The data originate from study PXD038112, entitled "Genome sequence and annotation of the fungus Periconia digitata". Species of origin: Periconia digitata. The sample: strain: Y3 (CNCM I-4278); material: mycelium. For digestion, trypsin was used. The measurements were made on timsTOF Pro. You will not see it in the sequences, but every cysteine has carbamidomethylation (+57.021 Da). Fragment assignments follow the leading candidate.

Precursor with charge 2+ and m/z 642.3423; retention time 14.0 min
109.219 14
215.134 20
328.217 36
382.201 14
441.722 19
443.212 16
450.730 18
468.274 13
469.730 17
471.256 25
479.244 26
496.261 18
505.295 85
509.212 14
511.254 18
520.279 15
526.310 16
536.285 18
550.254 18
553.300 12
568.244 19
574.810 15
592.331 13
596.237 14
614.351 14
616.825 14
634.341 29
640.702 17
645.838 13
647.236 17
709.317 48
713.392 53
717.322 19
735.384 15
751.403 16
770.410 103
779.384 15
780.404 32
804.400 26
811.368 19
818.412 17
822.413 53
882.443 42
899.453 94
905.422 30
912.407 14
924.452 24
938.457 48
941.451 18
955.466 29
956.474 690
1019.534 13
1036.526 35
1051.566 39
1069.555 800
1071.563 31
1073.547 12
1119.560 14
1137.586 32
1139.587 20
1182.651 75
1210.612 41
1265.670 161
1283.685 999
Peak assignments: b2 (215.134), b3 (328.217), y9-NH3^2 (441.722), y10-H2O^2 (469.730), y5 (505.295), b6-H2O (553.300), y7 (713.392), y8 (770.410), b9-H2O (818.412), y9 (899.453), y10-H2O (938.457), y10 (956.474), b11 (1036.526), y11 (1069.555), b12-H2O (1119.560), b12 (1137.586), y12 (1182.651), prec (1283.685)
ID: TLLGEGAHGSLTK, probability 0.99
Monoisotopic mass: 1282.6881 Da; Error: -14.1 ppm; Matched intensity: 74%; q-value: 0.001; Protein's organism: Periconia digitata; Neutral mass: 1282.670 Da